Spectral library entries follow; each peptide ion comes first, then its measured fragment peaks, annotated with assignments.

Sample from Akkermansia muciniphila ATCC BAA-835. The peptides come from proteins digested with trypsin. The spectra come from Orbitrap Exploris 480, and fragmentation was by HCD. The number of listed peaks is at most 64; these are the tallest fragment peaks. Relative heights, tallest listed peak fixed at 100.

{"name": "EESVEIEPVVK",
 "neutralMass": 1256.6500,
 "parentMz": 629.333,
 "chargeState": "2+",
 "mz_array": [102.05, 110.07, 120.08, 129.10, 130.09, 136.08, 141.10, 147.11, 159.11, 169.10, 175.12, 187.11, 195.08, 197.13, 205.10, 213.09, 229.12, 231.10, 241.08, 243.11, 246.18, 259.09, 296.20, 310.10, 316.15, 328.11, 346.12, 356.19, 381.18, 399.19, 409.17, 427.18, 442.30, 455.26, 470.25, 494.27, 526.79, 553.34, 555.30, 571.35, 584.81, 593.82, 594.33, 601.38, 612.35, 619.83, 620.33, 623.31, 684.43, 747.39, 751.41, 779.37, 795.46, 813.47, 818.44, 838.44, 860.47, 908.42, 912.54, 939.49, 999.57, 1018.54, 1071.48, 1089.58],
 "intensity_array": [10, 8, 10, 24, 6, 11, 15, 13, 32, 11, 24, 12, 6, 9, 7, 9, 7, 27, 21, 11, 12, 19, 10, 10, 7, 27, 9, 15, 23, 16, 11, 17, 71, 5, 13, 6, 6, 16, 9, 24, 5, 15, 8, 58, 28, 7, 11, 15, 46, 9, 9, 13, 18, 100, 6, 20, 6, 5, 16, 16, 41, 11, 10, 13],
 "assignment": ["a1", "", "", "y1-H2O", "y1-NH3", "", "", "y1", "int. SV-CO", "int. SV-H2O", "", "int. SV", "", "int. PV", "", "", "int. VE", "a2", "b2-H2O", "", "y2", "b2", "int. PVV", "", "int. ESV", "b3-H2O", "b3", "", "", "", "", "b4-H2O", "y4", "", "", "", "", "y5-H2O", "", "y5", "", "", "", "", "", "", "p-H2O²⁺", "", "y6", "", "", "", "y7-H2O", "y7", "", "", "", "", "y8", "", "y9", "", "", ""]}
Posterior probability: 99%

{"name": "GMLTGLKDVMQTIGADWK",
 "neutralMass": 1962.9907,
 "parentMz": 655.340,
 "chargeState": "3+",
 "mz_array": [101.07, 104.05, 113.07, 129.10, 130.09, 147.11, 159.09, 161.07, 187.14, 189.07, 215.14, 217.14, 260.11, 302.15, 316.17, 333.19, 402.17, 403.20, 414.23, 444.25, 448.22, 450.73, 513.30, 515.28, 519.26, 573.30, 576.28, 614.35, 628.35, 629.32, 644.33, 689.36, 696.35, 696.85, 727.44, 745.39, 772.40, 781.40, 790.41, 816.43, 822.92, 823.42, 831.93, 852.96, 858.48, 873.46, 879.47, 879.96, 883.44, 888.48, 897.49, 900.45, 901.45, 915.50, 918.47, 1031.52, 1046.53, 1049.51, 1069.57, 1148.58, 1174.60, 1257.63, 1263.60, 1330.65],
 "intensity_array": [17, 23, 36, 40, 4, 11, 15, 35, 13, 38, 14, 6, 5, 11, 6, 60, 5, 11, 5, 6, 11, 6, 5, 8, 9, 5, 100, 10, 5, 7, 5, 39, 9, 10, 6, 10, 12, 13, 55, 15, 11, 15, 20, 4, 5, 12, 5, 8, 6, 13, 5, 7, 16, 33, 18, 6, 17, 15, 5, 5, 5, 6, 11, 5],
 "assignment": ["Q immonium", "M immonium", "", "y1-H2O", "y1-NH3", "y1", "W immonium", "a2", "int. LT-CO", "b2", "int. LT", "", "int. MQ", "b3", "y2-NH3", "y2", "", "b4", "int. GLKD", "", "y3", "y8-H2O²⁺", "", "", "y4", "b6", "y5", "", "", "b12-H2O²⁺", "", "y6", "y12²⁺", "y12²⁺ 13C", "", "", "y7-H2O", "y14²⁺", "y7", "b8", "y15-H2O²⁺", "y15-NH3²⁺", "y15²⁺", "", "", "", "y16-H2O²⁺", "y16-NH3²⁺", "", "y16²⁺", "b9-H2O", "y8-H2O", "y8-NH3", "b9", "y8", "", "b10", "y9", "", "y10", "b11", "b12-H2O", "y11", ""]}
Posterior probability: 99%